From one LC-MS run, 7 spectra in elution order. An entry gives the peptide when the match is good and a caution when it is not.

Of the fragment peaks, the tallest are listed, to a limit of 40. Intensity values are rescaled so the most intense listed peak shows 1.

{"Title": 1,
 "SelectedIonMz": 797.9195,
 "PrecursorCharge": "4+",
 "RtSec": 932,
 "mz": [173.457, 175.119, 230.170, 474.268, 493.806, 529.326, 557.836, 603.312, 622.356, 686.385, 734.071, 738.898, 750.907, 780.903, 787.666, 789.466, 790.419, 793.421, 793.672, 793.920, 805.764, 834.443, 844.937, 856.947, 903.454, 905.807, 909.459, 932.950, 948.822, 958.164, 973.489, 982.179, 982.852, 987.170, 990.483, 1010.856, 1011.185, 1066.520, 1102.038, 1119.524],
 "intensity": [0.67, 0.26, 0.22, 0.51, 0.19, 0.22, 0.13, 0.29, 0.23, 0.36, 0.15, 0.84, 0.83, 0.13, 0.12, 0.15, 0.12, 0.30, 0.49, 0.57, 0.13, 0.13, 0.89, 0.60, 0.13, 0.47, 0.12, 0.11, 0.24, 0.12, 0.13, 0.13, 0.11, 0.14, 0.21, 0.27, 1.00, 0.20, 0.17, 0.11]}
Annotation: 175.119 y1+ +R; 474.268 y4+ +EVA; 903.454 y9+; 990.483 y10+ +S; 1119.524 y11+ +E; 738.898 y12++ +K(tmt); 844.937 y14++ +PD; 909.459 y15++ +E; 973.489 y16++ +Q; 1066.520 y18++ +GE; 1102.038 y19++ +A; 958.164 y24+++; 493.806 b6++; 529.326 b7++ +A; 557.836 b8++ +G; 622.356 b9++ +E; 686.385 b10++ +Q; 750.907 b11++ +E; 856.947 b13++ +PD; 834.443 b19+++; 905.807 b21+++ +VD; 948.822 b22+++ +E; 793.421 precursor-H2O++++; 793.672 precursor-NH3++++; 230.170 cleaved tag; 793.920 precursor-NH3++++ isotope
First choice: (tmt)-SK(tmt)GPSAAGEQEPDK(tmt)ESGASVDEVAR
Confidence: very high, 99%
Intensity explained: 71%
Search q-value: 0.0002

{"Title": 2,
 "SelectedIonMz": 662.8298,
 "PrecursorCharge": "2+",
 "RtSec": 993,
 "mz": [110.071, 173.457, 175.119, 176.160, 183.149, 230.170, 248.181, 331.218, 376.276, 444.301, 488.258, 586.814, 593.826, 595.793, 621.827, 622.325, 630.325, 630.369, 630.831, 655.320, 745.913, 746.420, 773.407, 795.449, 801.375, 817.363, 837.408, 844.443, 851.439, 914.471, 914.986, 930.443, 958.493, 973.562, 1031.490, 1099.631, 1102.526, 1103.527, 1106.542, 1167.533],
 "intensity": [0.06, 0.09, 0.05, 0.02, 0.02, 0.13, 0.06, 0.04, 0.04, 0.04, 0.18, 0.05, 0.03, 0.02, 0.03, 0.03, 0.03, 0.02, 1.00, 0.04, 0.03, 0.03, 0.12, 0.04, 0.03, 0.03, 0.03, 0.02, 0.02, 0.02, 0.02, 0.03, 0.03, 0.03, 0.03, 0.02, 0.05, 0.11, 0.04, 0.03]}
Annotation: 175.119 y1+ +R; 488.258 y4+ +ANQ; 331.218 b1+ +(tmt)-T; 444.301 b2+ +L; 837.408 b5+ +M(ox)MD; 817.363 y7-CH4SO+; 930.443 y8-CH4SO+; 773.407 b5-CH4SO+; 844.443 b6-CH4SO+; 630.831 precursor-CH4SO++; 230.170 cleaved tag
First choice: (tmt)-TLM(ox)MDANQR
Confidence: low, 55%
Other contenders: (tmt)-TLMM(ox)DANQR, very low, 30%

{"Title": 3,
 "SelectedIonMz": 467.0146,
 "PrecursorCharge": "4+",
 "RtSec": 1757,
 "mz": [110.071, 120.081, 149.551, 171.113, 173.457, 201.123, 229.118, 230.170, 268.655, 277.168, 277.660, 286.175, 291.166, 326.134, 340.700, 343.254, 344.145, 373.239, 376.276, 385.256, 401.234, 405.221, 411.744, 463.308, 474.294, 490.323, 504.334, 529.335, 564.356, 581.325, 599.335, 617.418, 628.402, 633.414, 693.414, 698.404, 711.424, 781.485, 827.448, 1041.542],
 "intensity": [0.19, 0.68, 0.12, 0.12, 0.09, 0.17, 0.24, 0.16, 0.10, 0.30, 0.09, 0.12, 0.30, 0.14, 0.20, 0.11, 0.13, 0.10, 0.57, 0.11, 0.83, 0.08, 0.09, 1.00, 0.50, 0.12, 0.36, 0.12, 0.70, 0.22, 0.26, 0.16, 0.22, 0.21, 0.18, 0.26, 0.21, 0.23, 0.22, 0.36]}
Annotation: 376.276 y1+ +K(tmt); 463.308 y2+ +S; 564.356 y3+ +T; 711.424 y4+ +F; 401.234 b2+ +(tmt)-GN; 599.335 b4+ +PT; 698.404 b5+ +V; 827.448 b6+ +E; 1041.542 b8+ +VD; 693.414 y4-H2O+; 581.325 b4-H2O+; 373.239 a2+; 201.123 internal-TV; 229.118 internal-VE; 326.134 internal-EVD-H2O; 344.145 internal-EVD; 120.081 imm(F); 230.170 cleaved tag
First choice: (tmt)-GNPTVEVDLFTSK(tmt)
Confidence: very high, 99%
Intensity explained: 62%
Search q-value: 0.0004

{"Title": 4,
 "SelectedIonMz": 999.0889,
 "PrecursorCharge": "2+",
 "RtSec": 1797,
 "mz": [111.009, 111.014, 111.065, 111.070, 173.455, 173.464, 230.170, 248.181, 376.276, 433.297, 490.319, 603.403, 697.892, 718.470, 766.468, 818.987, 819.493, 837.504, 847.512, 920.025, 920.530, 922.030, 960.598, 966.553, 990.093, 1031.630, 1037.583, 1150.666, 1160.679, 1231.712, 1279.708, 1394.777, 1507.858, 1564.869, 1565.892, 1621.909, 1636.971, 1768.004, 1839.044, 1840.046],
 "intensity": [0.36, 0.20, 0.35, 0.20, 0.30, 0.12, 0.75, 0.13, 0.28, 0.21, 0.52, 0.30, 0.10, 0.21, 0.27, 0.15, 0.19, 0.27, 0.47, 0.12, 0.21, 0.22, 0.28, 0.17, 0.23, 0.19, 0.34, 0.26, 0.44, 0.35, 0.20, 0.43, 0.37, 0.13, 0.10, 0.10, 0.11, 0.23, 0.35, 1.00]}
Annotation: 376.276 y1+ +K(tmt); 433.297 y2+ +G; 490.319 y3+ +G; 603.403 y4+ +L; 766.468 y5+ +Y; 837.504 y6+ +A; 966.553 y7+ +E; 1037.583 y8+ +A; 1150.666 y9+ +I; 1279.708 y10+ +E; 1636.971 y11+ +K(tmt); 818.987 y11++; 718.470 b2+ +(tmt)-MK(tmt); 847.512 b3+ +E; 960.598 b4+ +I; 1031.630 b5+ +A; 1160.679 b6+ +E; 1231.712 b7+ +A; 1394.777 b8+ +Y; 697.892 b8++; 1507.858 b9+ +L; 1564.869 b10+ +G; 1621.909 b11+ +G; 990.093 precursor-H2O++; 230.170 cleaved tag; 819.493 y11++ isotope
First choice: (tmt)-MK(tmt)EIAEAYLGGK(tmt)
Confidence: very high, 99%
Intensity explained: 65%
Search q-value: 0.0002

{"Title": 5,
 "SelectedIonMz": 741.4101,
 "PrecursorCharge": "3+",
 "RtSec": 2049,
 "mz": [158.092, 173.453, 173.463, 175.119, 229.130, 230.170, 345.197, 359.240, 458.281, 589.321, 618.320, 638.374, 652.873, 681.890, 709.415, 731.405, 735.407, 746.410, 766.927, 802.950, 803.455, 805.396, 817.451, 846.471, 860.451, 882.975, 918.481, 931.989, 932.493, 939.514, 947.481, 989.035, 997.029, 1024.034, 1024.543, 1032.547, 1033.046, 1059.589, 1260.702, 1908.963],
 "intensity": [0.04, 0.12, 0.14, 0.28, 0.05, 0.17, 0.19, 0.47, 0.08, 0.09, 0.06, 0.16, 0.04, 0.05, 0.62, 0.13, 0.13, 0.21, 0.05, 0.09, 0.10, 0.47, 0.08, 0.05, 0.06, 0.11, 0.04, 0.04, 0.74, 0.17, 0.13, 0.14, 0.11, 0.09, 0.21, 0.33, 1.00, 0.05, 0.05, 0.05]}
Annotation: 175.119 y1+ +R; 359.240 y3+ +LA; 618.320 y6+ +SGD; 731.405 y7+ +I; 860.451 y8+ +E; 947.481 y9+ +S; 652.873 y10++ +K(tmt); 709.415 y11++ +L; 766.927 y12++ +D; 817.451 y13++ +T; 882.975 y14++ +M; 939.514 y15++ +L; 345.197 b1+ +(tmt)-D; 458.281 b2+ +L; 589.321 b3+ +M; 805.396 b5+ +TD; 918.481 b6+ +L; 638.374 b7++ +K(tmt); 681.890 b8++ +S; 746.410 b9++ +E; 802.950 b10++ +I; 846.471 b11++ +S; 932.493 b13++ +GD; 989.035 b14++ +L; 158.092 y1-NH3+; 229.130 y2-NH3+; 735.407 precursor-H2O+++; 230.170 cleaved tag; 803.455 b10++ isotope
First choice: (tmt)-DLMTDLK(tmt)SEISGDLAR
Confidence: very high, 99%
Intensity explained: 70%
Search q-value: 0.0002

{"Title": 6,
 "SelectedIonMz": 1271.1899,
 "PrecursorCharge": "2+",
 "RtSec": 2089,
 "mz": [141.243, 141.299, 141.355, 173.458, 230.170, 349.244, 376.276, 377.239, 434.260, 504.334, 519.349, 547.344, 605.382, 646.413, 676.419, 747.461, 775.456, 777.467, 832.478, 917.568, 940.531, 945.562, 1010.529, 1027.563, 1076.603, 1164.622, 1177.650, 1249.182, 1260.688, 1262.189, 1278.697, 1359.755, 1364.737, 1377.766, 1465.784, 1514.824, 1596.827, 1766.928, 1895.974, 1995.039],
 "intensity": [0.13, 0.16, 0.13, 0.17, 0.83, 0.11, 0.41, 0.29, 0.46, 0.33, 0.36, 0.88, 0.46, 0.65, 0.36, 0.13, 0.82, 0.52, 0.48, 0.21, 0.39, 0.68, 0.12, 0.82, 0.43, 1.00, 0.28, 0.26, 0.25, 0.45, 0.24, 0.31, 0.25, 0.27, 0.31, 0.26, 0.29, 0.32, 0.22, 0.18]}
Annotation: 376.276 y1+ +K(tmt); 504.334 y2+ +Q; 605.382 y3+ +T; 676.419 y4+ +A; 777.467 y5+ +T; 940.531 y6+ +Y; 1027.563 y7+ +S; 1164.622 y8+ +H; 1364.737 y10+ +TV; 1465.784 y11+ +T; 1596.827 y12+ +M; 1766.928 y14+ +GL; 1895.974 y15+ +E; 1995.039 y16+ +V; 377.239 b1+ +(tmt)-F; 434.260 b2+ +G; 547.344 b3+ +I; 646.413 b4+ +V; 775.456 b5+ +E; 832.478 b6+ +G; 945.562 b7+ +L; 1076.603 b8+ +M; 1177.650 b9+ +T; 1278.697 b10+ +T; 1377.766 b11+ +V; 1514.824 b12+ +H; 1010.529 y7-NH3+; 1260.688 b10-H2O+; 1359.755 b11-H2O+; 349.244 a1+; 519.349 a3+; 747.461 a5+; 917.568 a7+; 1262.189 precursor-H2O++; 230.170 cleaved tag
First choice: (tmt)-FGIVEGLMTTVHSYTATQK(tmt)
Confidence: very high, 99%
Intensity explained: 94%
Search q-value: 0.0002

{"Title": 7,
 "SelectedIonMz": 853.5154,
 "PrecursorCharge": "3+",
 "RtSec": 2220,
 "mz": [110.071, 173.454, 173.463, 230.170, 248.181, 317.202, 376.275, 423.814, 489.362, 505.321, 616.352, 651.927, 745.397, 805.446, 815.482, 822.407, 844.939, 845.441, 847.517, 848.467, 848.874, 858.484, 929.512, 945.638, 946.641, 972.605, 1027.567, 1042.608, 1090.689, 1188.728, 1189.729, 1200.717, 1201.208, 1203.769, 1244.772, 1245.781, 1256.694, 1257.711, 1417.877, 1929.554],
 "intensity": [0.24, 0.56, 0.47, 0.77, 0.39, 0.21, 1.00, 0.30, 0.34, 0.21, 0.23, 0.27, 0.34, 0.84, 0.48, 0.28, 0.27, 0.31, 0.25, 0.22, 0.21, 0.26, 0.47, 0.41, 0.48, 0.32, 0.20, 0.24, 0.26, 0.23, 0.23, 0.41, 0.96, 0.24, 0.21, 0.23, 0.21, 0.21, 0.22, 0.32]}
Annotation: 376.275 y1+ +K(tmt); 489.362 y2+ +L; 423.814 y3++ +K(tmt); 1090.689 y5+ +ED; 1203.769 y6+ +L; 651.927 y7++ +V; 1417.877 y8+ +D; 317.202 b1+ +(tmt)-S; 616.352 b4+ +LAD; 745.397 b5+ +E; 858.484 b6+ +L; 929.512 b7+ +A; 1042.608 b8+ +L; 1256.694 b10+ +VD; 847.517 precursor-H2O+++; 230.170 cleaved tag
First choice: (tmt)-SLADELALVDVLEDK(tmt)LK(tmt)
Confidence: very high, 99%
Intensity explained: 39%
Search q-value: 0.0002

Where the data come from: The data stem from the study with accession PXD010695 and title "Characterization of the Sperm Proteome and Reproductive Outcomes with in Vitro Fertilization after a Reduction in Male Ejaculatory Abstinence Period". The sample originates from Homo sapiens. Experimental condition: material: sperm from semen; clinical group: normal. Cleavage enzyme: trypsin. The peptide ions were fragmented by HCD; the mass spectrometer was Orbitrap Fusion.